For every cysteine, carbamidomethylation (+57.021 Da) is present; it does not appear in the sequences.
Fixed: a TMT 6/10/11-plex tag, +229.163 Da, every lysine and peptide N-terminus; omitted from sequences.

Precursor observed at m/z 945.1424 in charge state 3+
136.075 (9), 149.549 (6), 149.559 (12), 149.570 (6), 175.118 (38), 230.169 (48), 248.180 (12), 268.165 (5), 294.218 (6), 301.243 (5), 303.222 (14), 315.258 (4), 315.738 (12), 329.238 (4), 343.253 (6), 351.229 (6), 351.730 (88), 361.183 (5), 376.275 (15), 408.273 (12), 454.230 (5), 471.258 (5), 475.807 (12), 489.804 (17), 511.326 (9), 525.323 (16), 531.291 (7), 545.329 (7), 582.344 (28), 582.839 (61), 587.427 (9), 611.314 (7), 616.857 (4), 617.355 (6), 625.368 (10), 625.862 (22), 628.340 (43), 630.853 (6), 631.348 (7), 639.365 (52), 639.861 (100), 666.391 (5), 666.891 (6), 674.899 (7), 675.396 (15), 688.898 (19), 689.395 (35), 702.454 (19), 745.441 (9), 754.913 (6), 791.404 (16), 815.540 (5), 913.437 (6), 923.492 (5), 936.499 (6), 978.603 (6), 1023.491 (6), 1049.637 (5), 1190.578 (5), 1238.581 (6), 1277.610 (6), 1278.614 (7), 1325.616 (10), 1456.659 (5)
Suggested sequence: KDLYANN(deam)VMSGGTTMYPGIADR (prob. 60%) / KDLYAN(deam)NVMSGGTTMYPGIADR (prob. 30%)
Assignments (first sequence):
* 639.861 = b7^2+
* 351.730 = b2^2+
* 230.169 = tag ion
* 628.340 = y6
* 175.118 = y1
* 689.395 = b8^2+
* 582.344 = b6^2+
* 702.454 = b2
* 489.804 = b4^2+
* 791.404 = y7
* 525.323 = b5^2+
* 408.273 = b3^2+
* 1325.616 = y13
* 587.427 = b1
* 136.075 = imm(Y)
* 531.291 = y5
* 631.348 = b7-NH3^2+
* 611.314 = y6-NH3
* 630.853 = b7-H2O^2+
* 1023.491 = y9
* 1238.581 = y12
* 754.913 = b9^2+
* 294.218 = b1^2+
* 978.603 = b4
* 361.183 = y3
* 454.230 = internal PGIAD
* 1049.637 = b5
* 815.540 = b3
* 1456.659 = y14
* 268.165 = internal PGI

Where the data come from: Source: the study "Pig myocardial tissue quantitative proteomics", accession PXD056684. In terms of species, the sample is from Sus scrofa domesticus. The sample: strain: Large White; material: myocardial tissue. Peptides were produced with trypsin as the protease. MS instrument: Orbitrap Fusion | fragmentation: HCD.